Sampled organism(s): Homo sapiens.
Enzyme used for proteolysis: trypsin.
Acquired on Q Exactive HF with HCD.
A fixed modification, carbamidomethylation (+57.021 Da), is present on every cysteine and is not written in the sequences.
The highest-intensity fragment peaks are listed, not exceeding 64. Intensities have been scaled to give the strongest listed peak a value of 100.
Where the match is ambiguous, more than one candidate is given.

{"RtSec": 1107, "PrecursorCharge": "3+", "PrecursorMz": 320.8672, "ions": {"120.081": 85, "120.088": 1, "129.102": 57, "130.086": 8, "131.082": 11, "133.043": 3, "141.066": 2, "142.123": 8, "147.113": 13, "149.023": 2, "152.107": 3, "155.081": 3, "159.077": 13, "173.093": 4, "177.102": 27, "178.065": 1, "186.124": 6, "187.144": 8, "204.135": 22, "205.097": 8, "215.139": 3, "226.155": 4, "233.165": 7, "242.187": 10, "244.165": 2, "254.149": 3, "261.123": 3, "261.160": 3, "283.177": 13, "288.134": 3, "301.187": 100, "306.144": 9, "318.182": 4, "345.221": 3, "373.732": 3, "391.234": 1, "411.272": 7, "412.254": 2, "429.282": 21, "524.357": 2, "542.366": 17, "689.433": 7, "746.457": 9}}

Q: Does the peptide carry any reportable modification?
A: No, there is none to report.

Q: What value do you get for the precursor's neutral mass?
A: Computed: 959.580 Da. Method: (m/z − 1.00728) × 3.

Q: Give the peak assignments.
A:
| m/z | ion |
|---|---|
| 147.113 | y1 +K |
| 204.135 | y2 +G |
| 301.187 | y3 +P |
| 429.282 | y4 +K |
| 542.366 | y5 +L |
| 689.433 | y6 +F |
| 345.221 | y6^2 |
| 746.457 | y7 +G |
| 373.732 | y7^2 |
| 215.139 | b2 +IT |
| 129.102 | y1-H2O |
| 130.086 | y1-NH3 |
| 186.124 | y2-H2O |
| 283.177 | y3-H2O |
| 411.272 | y4-H2O |
| 412.254 | y4-NH3 |
| 254.149 | b3-H2O |
| 187.144 | a2 |
| 244.165 | a3 |
| 131.082 | int(TG-CO) |
| 141.066 | int(TG-H2O) |
| 155.081 | int(PG) |
| 159.077 | int(TG) |
| 177.102 | int(GF-CO) |
| 205.097 | int(GF) |
| 226.155 | int(KP) |
| 233.165 | int(FL-CO) |
| 242.187 | int(LK) |
| 261.160 | int(FL) |
| 288.134 | int(TGF-H2O) |
| 306.144 | int(TGF) |
| 318.182 | int(GFL) |
| 120.081 | Imm-F |

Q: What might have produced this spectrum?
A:
* ITGFLKPGK	0.99

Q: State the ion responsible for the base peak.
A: The m/z 301.187 peak is y3, meaning the last 3 residues (PGK), charge 1+.

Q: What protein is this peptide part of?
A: Lipopolysaccharide-binding protein (LBP, P18428), residues 398 to 406.